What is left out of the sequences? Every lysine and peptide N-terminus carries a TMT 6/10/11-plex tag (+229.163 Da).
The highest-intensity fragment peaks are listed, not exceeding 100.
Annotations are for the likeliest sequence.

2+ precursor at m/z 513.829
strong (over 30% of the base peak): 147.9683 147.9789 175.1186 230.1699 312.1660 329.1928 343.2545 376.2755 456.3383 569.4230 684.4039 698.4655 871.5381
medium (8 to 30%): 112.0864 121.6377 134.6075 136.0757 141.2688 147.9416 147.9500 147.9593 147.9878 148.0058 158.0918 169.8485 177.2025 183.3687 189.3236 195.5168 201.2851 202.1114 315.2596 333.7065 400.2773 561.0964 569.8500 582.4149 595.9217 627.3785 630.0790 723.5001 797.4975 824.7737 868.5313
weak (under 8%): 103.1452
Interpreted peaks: 112.0864 [imm. R-NH3] | 158.0918 [y1-NH3] | 175.1186 [y1] | 230.1699 [cleaved tag] | 312.1660 [y3-NH3] | 315.2596 [a1] | 329.1928 [y3] | 343.2545 [b1] | 456.3383 [b2] | 569.4230 [b3] | 684.4039 [y6] | 698.4655 [b4]
Match: LIIEPGR
Assignment confidence: good, 85%
Modifications: only the fixed ones; Cleavages seen: 5 of 6; Species: Canis lupus; Precursor neutral mass: 1025.643 Da

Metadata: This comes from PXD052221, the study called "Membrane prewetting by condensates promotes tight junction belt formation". The origin of the sample is Canis lupus familiaris. Cleavage enzyme: trypsin. The spectra were recorded on Orbitrap Fusion Lumos.